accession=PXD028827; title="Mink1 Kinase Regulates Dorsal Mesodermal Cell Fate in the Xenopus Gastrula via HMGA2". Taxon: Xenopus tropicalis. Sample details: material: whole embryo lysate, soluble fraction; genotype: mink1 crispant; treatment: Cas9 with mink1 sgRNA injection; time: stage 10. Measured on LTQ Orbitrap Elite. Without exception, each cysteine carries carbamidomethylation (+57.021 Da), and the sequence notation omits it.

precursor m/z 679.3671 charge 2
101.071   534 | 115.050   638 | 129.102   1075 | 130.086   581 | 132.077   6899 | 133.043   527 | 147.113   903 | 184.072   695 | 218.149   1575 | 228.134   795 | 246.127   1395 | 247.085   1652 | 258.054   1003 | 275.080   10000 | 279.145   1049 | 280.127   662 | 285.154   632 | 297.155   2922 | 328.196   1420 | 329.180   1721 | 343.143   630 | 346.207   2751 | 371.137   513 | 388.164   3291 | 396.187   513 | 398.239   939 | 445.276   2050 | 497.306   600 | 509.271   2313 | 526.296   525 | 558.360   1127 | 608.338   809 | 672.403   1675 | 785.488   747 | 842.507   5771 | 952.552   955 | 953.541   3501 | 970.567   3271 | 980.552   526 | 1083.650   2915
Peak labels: 147.113 is y_1, 218.149 is y_2, 346.207 is y_3, 445.276 is y_4, 558.360 is y_5, 672.403 is y_6, 785.488 is y_7, 842.507 is y_8, 970.567 is y_9, 1083.650 is y_10, 275.080 is b_2, 388.164 is b_3, 129.102 is y_1-H2O, 130.086 is y_1-NH3, 328.196 is y_3-H2O, 329.180 is y_3-NH3, 953.541 is y_9-NH3, 258.054 is b_2-NH3, 371.137 is b_3-NH3, 247.085 is a_2, 228.134 is internal-LN, 285.154 is internal-GLN, 398.239 is internal-GLNL, 101.071 is Imm-Q, 133.043 is Imm-C(cam)
Call: NCIQGLNLVQAK (very high, 99%)
PTMs: only the fixed ones
Bond coverage: 10 of 11
Neutral mass: 1356.720 Da